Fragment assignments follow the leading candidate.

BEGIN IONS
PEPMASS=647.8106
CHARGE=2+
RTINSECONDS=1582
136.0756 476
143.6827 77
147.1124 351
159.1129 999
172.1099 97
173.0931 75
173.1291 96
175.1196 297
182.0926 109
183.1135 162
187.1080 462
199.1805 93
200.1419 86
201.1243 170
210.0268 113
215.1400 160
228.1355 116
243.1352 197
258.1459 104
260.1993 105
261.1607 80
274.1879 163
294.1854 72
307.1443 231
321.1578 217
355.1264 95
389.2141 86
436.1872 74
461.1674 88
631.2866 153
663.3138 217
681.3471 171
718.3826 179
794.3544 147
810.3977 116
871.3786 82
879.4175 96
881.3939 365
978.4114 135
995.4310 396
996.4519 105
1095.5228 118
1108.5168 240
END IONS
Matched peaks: 147.1124 y1 +K; 307.1443 y2 +C(+57.02); 436.1872 y3 +E; 663.3138 y5 +NL; 794.3544 y6 +M; 881.3939 y7 +S; 995.4310 y8 +N; 1108.5168 y9 +L; 187.1080 b2 +SV; 978.4114 y8-NH3; 159.1129 a2; 200.1419 int. LN-CO; 215.1400 int. LE-CO; 228.1355 int. LN; 243.1352 int. LE
Likeliest peptide: SVLNSMNLEC(+57.02)K
Assignment confidence: 99%
Precursor error: +0.7 ppm
Bonds covered: 8 of 10
Order not fixed by the main ion series: S1-V2, N7-L8

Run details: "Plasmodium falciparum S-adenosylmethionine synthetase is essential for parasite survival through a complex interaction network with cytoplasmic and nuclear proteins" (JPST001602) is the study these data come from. Sample conditions: organism: Plasmodium falciparum; strain: NF54; extract: streptavidin pull-down of biotinylated proteins; method: nanoLC-MS/MS Orbitrap Exploris 480 DDA positive mode. Peptides were produced with trypsin as the protease. Ion dissociation was performed by HCD.